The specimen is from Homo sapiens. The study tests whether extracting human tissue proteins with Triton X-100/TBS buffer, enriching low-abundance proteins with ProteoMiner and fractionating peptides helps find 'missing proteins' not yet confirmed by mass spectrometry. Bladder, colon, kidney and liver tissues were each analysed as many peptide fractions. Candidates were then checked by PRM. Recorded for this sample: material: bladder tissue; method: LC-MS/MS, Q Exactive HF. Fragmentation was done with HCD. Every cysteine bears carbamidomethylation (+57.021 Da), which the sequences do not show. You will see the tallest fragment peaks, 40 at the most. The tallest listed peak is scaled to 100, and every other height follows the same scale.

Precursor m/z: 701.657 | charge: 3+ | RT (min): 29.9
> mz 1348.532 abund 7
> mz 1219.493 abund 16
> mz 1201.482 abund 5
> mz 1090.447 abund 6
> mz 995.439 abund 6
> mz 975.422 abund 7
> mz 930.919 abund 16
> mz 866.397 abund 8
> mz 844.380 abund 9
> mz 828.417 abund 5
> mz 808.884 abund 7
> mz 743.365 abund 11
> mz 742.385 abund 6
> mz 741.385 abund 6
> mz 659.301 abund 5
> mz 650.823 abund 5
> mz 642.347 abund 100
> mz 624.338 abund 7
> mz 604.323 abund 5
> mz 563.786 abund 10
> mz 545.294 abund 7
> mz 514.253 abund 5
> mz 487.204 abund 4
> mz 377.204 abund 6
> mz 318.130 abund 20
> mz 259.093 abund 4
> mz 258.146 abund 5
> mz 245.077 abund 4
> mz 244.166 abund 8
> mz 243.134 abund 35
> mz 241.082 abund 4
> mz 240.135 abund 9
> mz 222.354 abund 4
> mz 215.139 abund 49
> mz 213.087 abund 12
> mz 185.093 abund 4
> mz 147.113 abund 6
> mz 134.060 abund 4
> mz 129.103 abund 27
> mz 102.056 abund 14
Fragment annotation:
E immonium 102.06
y1-H2O 129.10
y1 147.11
internal DP-CO 185.09
internal DP 213.09
a2 215.14
internal EE-H2O 241.08
b2 243.13
internal ED 245.08
y2-H2O 258.15
internal EE 259.09
y3 377.20
b4 487.20
y5 545.29
y6-H2O 624.34
y6 642.35
y12++ 650.82
y14++ 743.37
y15++ 808.88
y8 828.42
y16++ 866.40
y17++ 930.92
y18++ 995.44
Best hit: LEEDMGQSEQKADPPATEK
Chance of being right: 0.99
Modified residues: none
Intensity explained: 73%
Backbone bonds with an ion: 11 of 18
Protein match: GrpE protein homolog 1, mitochondrial (GRPEL1, Q9HAV7)
Location: 40-58
Protein's organism: Homo sapiens
Observed mass: 2101.949 Da
Residues the ladder does not order: G6-Q7, S8-K11, A12-D13, P15-A16, T17-E18